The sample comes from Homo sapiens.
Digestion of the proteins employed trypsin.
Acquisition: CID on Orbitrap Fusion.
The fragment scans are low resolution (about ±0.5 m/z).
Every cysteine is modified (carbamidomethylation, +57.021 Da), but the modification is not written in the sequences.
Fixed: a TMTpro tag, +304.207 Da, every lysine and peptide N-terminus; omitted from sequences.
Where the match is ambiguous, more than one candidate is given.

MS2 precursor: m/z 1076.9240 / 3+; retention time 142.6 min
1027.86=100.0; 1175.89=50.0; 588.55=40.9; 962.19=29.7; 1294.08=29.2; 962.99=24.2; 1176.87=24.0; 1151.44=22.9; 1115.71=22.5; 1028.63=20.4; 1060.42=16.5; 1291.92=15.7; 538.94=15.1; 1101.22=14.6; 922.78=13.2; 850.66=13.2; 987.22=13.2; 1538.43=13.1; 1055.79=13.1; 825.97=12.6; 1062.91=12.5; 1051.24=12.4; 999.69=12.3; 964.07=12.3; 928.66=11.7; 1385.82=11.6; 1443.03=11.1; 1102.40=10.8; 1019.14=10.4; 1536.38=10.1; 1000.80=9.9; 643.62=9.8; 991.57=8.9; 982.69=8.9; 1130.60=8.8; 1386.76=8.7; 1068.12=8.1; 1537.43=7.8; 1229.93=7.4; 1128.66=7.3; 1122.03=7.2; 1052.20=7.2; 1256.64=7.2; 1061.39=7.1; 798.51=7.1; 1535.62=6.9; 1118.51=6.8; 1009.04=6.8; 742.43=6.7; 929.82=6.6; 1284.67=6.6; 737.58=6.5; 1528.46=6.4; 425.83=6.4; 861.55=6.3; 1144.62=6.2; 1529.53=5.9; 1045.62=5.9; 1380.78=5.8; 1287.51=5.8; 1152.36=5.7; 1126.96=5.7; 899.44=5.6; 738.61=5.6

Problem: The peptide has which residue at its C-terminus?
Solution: The residue is arginine (R).

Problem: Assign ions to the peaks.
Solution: 643.62 is y6; 742.43 is y7; 928.66 is y8; 999.69 is y9; 1128.66 is y10; 1256.64 is y11; 1385.82 is y12; 1027.86 is y18++; 737.58 is b1; 850.66 is b2; 425.83 is b2++; 538.94 is b4++; 1175.89 is b5; 588.55 is b5++; 922.78 is b11++; 987.22 is b12++; 1051.24 is b13++; 1115.71 is b14++; 1151.44 is b15++; 1294.08 is b17++; 1443.03 is b20++; 982.69 is y9-NH3; 1068.12 is y19-H2O++; 1000.80 is y9 M+1; 1176.87 is b5 M+1; 1386.76 is y12 M+1

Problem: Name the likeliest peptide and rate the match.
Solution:
1) KLPEVPPSEEEEQEAWVNALLGR 0.99

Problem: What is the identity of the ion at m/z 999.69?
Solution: m/z 999.69: y9, the last 9 residues (AWVNALLGR), charge 1+.

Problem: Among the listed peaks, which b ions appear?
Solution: b1, b2, b4, b5, b11, b12, b13, b14, b15, b17 and b20.

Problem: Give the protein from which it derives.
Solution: Testis-expressed protein 2 (TEX2, Q8IWB9), residues 808 to 830.